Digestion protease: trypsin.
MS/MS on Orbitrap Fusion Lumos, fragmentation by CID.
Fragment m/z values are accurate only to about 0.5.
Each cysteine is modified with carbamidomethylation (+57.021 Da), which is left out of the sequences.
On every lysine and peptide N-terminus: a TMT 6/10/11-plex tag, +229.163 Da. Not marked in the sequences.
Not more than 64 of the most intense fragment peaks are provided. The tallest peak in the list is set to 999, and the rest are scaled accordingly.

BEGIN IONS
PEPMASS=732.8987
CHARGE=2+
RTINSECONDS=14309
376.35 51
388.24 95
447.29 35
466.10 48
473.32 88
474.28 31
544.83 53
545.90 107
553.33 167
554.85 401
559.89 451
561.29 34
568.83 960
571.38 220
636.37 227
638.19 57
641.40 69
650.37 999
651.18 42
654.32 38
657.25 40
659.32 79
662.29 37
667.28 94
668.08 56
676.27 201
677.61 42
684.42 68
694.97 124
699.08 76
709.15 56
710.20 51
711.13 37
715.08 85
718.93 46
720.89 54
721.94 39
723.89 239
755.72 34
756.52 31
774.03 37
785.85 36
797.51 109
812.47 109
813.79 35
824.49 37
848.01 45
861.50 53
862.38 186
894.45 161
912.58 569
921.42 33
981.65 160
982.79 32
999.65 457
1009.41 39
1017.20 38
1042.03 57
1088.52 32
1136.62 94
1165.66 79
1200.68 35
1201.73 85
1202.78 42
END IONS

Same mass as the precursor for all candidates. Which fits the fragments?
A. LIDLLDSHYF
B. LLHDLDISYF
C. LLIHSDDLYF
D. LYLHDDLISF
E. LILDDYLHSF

A, peptide LIDLLDSHYF. Matches (b and y ions) = 15 for A, 5 for B, 5 for C, 4 for D and 4 for E.

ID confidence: firm
Peak labels:
466.10 → y3
894.45 → y7
1009.41 → y8
571.38 → b3
684.42 → b4
797.51 → b5
912.58 → b6
999.65 → b7
1136.62 → b8
568.83 → b8²⁺
650.37 → b9²⁺
981.65 → b7-H2O
553.33 → b3-H2O or y4
723.89 → p-H2O²⁺
982.79 → b7-H2O M+1